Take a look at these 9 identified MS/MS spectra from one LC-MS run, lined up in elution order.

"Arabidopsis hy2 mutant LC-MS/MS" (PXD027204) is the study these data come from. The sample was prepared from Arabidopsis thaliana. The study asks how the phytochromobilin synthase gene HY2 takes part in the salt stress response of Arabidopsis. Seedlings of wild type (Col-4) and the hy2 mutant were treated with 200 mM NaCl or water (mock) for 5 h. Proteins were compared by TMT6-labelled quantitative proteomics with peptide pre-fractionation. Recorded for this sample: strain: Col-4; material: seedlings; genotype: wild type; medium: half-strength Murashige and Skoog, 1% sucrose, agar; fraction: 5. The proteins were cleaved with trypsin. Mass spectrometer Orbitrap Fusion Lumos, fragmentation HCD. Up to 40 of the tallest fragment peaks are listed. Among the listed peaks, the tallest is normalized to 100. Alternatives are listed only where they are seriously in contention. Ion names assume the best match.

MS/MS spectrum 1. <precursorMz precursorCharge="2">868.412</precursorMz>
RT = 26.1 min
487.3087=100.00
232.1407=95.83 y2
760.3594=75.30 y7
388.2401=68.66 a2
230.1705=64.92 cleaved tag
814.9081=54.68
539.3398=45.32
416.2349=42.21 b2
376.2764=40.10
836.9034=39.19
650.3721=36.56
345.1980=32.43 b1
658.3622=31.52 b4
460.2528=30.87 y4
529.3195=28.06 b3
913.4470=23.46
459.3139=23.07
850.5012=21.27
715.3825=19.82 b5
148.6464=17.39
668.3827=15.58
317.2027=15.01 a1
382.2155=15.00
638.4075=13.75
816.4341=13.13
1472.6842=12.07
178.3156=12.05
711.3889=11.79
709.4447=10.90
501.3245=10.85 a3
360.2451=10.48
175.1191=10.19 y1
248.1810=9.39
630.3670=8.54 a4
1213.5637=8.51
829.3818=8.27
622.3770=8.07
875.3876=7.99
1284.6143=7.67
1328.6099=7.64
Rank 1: (tmt)-DAIEGM(ox)NGQDLDGR (99%)
Modifications: a TMT 6/10/11-plex tag on the N-terminus and oxidation on M6 | Calculated monoisotopic mass: 1734.8046 Da

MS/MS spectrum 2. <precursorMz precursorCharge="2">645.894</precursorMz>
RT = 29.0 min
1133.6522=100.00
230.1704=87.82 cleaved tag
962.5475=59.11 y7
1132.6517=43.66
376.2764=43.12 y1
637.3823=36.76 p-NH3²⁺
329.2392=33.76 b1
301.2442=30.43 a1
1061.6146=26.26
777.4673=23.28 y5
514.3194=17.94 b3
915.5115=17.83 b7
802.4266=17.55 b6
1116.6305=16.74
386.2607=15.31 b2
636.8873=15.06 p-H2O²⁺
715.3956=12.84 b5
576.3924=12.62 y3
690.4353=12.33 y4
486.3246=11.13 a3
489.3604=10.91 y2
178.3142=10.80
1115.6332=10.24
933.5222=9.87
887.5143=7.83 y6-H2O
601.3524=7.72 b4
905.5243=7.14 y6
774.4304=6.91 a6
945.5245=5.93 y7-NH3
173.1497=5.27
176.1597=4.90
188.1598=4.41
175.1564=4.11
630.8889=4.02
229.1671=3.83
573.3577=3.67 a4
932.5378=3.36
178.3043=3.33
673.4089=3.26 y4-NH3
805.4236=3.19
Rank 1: (tmt)-VGQSNSLK(tmt) (99%)
Modifications: a TMT 6/10/11-plex tag on the N-terminus and a TMT 6/10/11-plex tag on K8 | Calculated monoisotopic mass: 1289.7709 Da

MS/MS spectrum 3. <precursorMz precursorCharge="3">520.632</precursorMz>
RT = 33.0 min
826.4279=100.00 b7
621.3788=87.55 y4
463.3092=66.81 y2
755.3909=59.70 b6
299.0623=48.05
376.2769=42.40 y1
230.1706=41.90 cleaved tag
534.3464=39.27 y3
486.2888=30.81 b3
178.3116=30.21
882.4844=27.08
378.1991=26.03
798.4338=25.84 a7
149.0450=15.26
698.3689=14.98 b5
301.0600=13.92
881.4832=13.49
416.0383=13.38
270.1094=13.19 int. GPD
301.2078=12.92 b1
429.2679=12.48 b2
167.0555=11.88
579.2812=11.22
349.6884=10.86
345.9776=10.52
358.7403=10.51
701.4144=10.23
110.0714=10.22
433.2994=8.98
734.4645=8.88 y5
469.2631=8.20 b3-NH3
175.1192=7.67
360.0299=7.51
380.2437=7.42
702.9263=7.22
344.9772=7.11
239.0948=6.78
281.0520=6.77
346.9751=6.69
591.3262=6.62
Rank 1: (tmt)-AQGPDGAISASK(tmt) (99%)
Modifications: a TMT 6/10/11-plex tag on the N-terminus and a TMT 6/10/11-plex tag on K12 | Calculated monoisotopic mass: 1558.8721 Da

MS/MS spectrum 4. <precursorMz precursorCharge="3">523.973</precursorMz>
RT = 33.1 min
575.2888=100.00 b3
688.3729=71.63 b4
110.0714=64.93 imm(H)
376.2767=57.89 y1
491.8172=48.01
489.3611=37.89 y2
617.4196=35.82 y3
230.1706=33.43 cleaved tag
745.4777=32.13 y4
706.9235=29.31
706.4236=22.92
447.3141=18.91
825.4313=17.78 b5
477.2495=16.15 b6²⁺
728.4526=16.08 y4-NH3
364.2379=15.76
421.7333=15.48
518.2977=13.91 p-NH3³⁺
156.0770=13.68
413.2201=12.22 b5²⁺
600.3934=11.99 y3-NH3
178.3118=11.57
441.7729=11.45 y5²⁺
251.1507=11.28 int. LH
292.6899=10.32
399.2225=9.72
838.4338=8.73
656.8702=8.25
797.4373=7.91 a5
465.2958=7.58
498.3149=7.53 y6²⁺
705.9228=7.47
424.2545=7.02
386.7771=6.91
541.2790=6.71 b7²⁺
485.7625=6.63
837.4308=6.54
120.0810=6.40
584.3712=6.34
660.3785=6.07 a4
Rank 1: (tmt)-TEDLHQQLK(tmt) (99%)
Modifications: a TMT 6/10/11-plex tag on the N-terminus and a TMT 6/10/11-plex tag on K9 | Calculated monoisotopic mass: 1568.8928 Da

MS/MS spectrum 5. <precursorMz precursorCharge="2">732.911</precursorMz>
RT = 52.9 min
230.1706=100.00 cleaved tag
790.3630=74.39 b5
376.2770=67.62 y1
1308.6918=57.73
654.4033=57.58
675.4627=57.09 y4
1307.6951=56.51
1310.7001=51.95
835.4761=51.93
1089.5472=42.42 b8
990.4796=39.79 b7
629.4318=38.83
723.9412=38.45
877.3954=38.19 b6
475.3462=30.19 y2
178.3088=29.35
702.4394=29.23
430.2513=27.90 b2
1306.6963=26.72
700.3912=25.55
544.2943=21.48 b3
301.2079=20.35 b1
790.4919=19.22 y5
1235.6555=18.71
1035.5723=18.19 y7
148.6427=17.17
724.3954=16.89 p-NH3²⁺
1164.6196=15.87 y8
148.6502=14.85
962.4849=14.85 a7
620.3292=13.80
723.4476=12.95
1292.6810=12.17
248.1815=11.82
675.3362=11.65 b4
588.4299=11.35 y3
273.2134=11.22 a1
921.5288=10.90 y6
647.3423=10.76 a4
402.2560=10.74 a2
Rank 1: (tmt)-AENMDSIVK(tmt) (99%)
Modifications: a TMT 6/10/11-plex tag on the N-terminus and a TMT 6/10/11-plex tag on K9 | Calculated monoisotopic mass: 1463.8060 Da

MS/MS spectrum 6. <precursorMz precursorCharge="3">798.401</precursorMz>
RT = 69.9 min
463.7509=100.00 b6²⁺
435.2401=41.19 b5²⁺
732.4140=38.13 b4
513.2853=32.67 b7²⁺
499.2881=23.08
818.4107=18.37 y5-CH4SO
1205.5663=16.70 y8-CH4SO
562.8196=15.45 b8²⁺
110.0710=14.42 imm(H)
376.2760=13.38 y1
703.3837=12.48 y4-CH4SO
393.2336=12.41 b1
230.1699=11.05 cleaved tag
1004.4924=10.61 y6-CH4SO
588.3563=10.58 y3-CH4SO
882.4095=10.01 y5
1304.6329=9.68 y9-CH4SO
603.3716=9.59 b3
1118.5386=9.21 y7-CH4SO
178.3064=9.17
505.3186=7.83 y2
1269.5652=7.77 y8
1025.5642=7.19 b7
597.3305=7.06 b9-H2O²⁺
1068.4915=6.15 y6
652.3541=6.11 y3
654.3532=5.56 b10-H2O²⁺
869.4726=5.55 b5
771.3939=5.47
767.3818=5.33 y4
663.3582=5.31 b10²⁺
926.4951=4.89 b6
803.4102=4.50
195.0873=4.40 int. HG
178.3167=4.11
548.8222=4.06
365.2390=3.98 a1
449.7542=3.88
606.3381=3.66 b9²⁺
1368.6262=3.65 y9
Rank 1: (tmt)-YPIEHGVVSNWDDM(ox)EK(tmt) (99%)
Modifications: a TMT 6/10/11-plex tag on the N-terminus, oxidation on M14 and a TMT 6/10/11-plex tag on K16 | Calculated monoisotopic mass: 2392.1775 Da

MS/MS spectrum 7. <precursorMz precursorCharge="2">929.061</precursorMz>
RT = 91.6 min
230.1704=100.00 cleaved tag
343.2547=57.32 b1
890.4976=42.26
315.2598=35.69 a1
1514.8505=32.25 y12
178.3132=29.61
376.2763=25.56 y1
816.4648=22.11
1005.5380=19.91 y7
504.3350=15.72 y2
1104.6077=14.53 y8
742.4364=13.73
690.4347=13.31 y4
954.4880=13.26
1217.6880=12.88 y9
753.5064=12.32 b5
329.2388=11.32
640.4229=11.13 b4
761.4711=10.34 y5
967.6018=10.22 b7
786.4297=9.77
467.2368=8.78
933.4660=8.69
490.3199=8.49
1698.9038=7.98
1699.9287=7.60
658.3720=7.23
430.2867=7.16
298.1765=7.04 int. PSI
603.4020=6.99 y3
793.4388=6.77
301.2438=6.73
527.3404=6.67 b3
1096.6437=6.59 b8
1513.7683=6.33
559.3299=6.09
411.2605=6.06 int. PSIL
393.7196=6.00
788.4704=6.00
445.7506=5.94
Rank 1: (tmt)-LPSILVDEASVQK(tmt) (99%)
Modifications: a TMT 6/10/11-plex tag on the N-terminus and a TMT 6/10/11-plex tag on K13 | Calculated monoisotopic mass: 1856.1025 Da

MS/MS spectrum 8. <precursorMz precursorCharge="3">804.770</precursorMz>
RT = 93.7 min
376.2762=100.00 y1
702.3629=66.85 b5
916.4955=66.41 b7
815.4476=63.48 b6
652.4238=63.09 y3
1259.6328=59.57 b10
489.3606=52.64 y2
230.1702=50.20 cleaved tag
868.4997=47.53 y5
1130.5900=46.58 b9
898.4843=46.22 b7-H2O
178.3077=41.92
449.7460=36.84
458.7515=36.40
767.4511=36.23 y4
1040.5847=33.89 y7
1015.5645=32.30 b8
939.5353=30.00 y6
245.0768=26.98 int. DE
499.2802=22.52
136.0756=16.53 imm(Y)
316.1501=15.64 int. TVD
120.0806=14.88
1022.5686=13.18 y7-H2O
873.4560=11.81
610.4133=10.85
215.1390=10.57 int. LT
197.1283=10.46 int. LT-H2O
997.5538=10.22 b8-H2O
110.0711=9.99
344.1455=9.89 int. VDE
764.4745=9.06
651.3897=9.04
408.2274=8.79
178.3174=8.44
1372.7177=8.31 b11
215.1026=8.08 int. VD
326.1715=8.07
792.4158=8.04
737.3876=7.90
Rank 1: (tmt)-VNSGDLTVDEITATDYLK(tmt) (99%)
Modifications: a TMT 6/10/11-plex tag on the N-terminus and a TMT 6/10/11-plex tag on K18 | Calculated monoisotopic mass: 2411.2837 Da

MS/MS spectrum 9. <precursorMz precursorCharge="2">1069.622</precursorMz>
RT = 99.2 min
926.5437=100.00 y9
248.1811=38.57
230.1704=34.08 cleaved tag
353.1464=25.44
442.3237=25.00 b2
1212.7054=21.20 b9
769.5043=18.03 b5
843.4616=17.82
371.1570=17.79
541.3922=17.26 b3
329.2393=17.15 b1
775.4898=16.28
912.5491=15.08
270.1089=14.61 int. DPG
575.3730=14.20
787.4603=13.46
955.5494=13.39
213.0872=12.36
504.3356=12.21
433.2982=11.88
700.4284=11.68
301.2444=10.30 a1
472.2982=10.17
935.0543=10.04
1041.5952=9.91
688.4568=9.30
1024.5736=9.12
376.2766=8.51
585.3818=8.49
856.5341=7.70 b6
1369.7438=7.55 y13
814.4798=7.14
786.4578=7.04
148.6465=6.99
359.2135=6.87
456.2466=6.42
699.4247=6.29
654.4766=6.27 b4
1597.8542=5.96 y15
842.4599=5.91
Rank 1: (tmt)-VLVLDSIQDPGNLGTLVR (90%)
Modifications: a TMT 6/10/11-plex tag on the N-terminus | Calculated monoisotopic mass: 2137.2310 Da